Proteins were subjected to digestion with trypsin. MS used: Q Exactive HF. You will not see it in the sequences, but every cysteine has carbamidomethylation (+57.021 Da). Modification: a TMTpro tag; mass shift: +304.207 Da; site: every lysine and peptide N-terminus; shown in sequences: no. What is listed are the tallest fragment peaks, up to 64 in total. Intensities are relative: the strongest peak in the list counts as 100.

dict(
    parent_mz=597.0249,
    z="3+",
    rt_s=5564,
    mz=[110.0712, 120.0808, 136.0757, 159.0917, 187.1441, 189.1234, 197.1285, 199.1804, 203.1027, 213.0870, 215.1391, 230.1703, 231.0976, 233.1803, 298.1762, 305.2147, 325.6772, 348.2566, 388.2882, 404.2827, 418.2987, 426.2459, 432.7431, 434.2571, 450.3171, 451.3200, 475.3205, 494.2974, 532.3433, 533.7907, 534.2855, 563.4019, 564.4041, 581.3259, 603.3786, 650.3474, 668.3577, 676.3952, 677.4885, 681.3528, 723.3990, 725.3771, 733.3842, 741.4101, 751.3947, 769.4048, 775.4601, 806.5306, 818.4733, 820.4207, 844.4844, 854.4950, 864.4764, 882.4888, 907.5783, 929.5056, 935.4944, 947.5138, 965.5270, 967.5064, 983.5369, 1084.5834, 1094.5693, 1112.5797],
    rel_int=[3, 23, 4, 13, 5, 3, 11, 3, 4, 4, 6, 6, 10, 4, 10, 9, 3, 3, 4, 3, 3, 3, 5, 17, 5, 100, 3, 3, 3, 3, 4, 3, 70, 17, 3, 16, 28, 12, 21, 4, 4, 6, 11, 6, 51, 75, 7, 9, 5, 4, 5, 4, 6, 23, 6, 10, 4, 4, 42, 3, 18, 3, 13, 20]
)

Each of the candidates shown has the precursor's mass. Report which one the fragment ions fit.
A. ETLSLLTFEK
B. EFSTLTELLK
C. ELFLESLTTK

Answer: B

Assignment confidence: near certain, 99%
Fragment matches: 451.3200 -> y1; 769.4048 -> b4; 564.4041 -> y2; 751.3947 -> b4-H2O; 965.5270 -> b6-H2O; 668.3577 -> b3; 120.0808 -> imm F; 882.4888 -> b5; 677.4885 -> y3; 1112.5797 -> b7; 983.5369 -> b6; 434.2571 -> b1; 581.3259 -> b2; 650.3474 -> b3-H2O; 1094.5693 -> b7-H2O; 197.1285 -> int. TL-H2O; 231.0976 -> int. TE; 305.2147 -> intact tag; 806.5306 -> y4; 741.4101 -> a4; 907.5783 -> y5; 215.1391 -> int. TL; 864.4764 -> b5-H2O; 187.1441 -> int. TL-CO; 213.0870 -> int. TE-H2O; 854.4950 -> a5; 203.1027 -> int. TE-CO; 1084.5834 -> a7